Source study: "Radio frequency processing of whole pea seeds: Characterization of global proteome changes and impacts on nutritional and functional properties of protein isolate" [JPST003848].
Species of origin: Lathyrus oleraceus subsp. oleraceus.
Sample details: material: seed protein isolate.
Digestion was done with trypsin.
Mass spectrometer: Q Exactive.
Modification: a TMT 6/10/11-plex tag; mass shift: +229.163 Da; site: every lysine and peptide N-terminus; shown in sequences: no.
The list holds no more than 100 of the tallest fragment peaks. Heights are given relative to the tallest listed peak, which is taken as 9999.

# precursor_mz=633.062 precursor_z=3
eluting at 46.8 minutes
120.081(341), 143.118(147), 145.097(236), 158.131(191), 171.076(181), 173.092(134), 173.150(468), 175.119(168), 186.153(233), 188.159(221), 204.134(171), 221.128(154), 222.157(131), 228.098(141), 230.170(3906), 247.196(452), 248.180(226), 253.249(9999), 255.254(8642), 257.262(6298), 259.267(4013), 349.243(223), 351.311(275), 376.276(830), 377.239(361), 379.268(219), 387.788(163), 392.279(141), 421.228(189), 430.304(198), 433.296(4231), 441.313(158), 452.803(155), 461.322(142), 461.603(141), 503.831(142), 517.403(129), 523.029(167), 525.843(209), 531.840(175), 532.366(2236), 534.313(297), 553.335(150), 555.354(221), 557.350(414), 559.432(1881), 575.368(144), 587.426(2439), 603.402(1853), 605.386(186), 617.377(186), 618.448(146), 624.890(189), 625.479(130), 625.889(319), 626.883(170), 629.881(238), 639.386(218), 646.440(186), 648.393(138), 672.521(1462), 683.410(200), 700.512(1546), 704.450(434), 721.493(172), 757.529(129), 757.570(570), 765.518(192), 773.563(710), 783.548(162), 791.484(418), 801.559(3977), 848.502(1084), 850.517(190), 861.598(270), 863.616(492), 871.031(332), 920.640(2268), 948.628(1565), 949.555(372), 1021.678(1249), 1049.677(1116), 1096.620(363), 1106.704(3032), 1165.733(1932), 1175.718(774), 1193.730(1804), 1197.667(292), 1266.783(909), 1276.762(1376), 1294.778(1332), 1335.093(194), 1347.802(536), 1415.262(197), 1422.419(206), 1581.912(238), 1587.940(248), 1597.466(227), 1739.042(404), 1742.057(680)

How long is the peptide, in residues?
It contains 12 residues.

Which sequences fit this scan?
KITFTGSTAVGK
Estimated confidence: confident, 99%

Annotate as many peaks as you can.
120.081 = immonium F; 145.097 = internal TA-CO; 173.092 = internal TA; 230.170 = whole tag; 376.276 = y1; 392.279 = b3-H2O^2+; 433.296 = y2; 532.366 = y3; 559.432 = a1; 587.426 = b1; 603.402 = y4; 672.521 = a2; 683.410 = b9^2+; 700.512 = b2; 704.450 = y5; 773.563 = a3; 783.548 = b3-H2O; 791.484 = y6; 801.559 = b3; 848.502 = y7; 948.628 = b4; 949.555 = y8; 1021.678 = a5; 1049.677 = b5; 1096.620 = y9; 1106.704 = b6; 1165.733 = a7; 1175.718 = b7-H2O; 1193.730 = b7; 1197.667 = y10; 1266.783 = a8; 1276.762 = b8-H2O; 1294.778 = b8; 1347.802 = b9-H2O

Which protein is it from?
Succinate-semialdehyde dehydrogenase (KIW84_010327, A0A9D4YJN2, Pisum sativum), residues 317 to 328.

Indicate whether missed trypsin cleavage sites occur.
1 left uncut: after K1.

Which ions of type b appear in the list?
b1, b2, b3, b4, b5, b6, b7, b8 and b9.